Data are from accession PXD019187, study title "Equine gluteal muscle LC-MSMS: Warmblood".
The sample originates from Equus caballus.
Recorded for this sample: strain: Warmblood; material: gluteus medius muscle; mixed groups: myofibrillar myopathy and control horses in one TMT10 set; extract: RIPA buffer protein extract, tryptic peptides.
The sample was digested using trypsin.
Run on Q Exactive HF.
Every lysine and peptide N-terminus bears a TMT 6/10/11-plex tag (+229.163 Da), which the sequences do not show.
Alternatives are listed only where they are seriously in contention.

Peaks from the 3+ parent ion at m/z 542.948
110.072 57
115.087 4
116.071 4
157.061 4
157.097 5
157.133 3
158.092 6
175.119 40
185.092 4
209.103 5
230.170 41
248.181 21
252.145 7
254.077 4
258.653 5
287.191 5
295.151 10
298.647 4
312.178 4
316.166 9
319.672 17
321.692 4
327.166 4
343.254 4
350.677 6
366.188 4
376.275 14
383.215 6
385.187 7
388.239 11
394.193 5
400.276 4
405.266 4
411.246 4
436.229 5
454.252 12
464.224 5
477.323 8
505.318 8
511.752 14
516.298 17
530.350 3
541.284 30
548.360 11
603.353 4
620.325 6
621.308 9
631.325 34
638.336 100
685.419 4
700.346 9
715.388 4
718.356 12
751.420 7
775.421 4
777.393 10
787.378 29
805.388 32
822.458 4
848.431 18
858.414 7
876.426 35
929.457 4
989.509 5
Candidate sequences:
1) GTQDSSALPSAAHR (high, 99%)
Molecular formula: C64[13C]4H112N21[15N]O24
Matched intensity: 76%
Bonds covered: 13 of 13
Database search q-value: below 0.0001
Neutral mass: 1625.822 Da
Order taken from the database: none
Fragment ions: 175.119 is y1 | 312.178 is y2 | 383.215 is y3 | 454.252 is y4 | 541.284 is y5 | 638.336 is y6 | 319.672 is y6²⁺ | 751.420 is y7 | 822.458 is y8 | 287.191 is b1 | 388.239 is b2 | 516.298 is b3 | 631.325 is b4 | 718.356 is b5 | 805.388 is b6 | 876.426 is b7 | 989.509 is b8 | 158.092 is y1-NH3 | 295.151 is y2-NH3 | 366.188 is y3-NH3 | 621.308 is y6-NH3 | 700.346 is b5-H2O | 787.378 is b6-H2O | 858.414 is b7-H2O | 777.393 is a6 | 848.431 is a7 | 157.097 is internal PS-CO | 185.092 is internal PS | 209.103 is internal AH | 327.166 is internal PSAA | 464.224 is internal PSAAH | 110.072 is imm. H | 230.170 is intact tag